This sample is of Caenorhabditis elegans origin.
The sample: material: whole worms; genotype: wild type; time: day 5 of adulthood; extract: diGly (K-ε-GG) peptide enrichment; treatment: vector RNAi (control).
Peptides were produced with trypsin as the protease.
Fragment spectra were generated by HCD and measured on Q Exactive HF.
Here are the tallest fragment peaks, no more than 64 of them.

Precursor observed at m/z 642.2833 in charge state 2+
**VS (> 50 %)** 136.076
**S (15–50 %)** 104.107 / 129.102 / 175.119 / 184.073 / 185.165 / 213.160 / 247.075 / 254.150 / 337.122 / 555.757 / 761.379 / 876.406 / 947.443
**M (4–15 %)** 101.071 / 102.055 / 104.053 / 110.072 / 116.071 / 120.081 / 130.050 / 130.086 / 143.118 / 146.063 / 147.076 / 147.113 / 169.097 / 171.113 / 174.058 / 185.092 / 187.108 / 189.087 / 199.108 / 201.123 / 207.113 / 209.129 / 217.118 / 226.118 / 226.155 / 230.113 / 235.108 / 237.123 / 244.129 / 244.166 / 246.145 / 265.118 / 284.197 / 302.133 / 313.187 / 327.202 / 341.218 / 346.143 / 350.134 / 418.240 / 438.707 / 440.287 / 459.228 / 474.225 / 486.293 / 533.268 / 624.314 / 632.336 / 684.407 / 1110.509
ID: [Acetyl]-MYADEVDKDR
Probability correct: 0.99
Modifications: acetylation on the N-terminus; Formula: C53H82N14O21S; Calculated mass: 1282.5500 Da; Error: +1.6 ppm; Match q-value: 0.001; From protein: RRM domain-containing protein (C02B10.4, O44444); Protein positions: 1-10; Species: Caenorhabditis elegans; Measured neutral mass: 1282.552 Da; Order not fixed by the main ion series: K8-D9
Interpreted peaks: 102.055 [imm. E] | 104.053 [imm. M] | 136.076 [imm. Y] | 146.063 [a1] | 174.058 [b1] | 175.119 [y1] | 207.113 [int YA-CO] | 235.108 [int YA] | 244.129 [int DK] | 337.122 [b2] | 350.134 [int YAD] | 418.240 [y3] | 438.707 [y7²⁺] | 474.225 [y8²⁺] | 533.268 [y4] | 555.757 [y9²⁺] | 632.336 [y5] | 761.379 [y6] | 876.406 [y7] | 947.443 [y8] | 1110.509 [y9]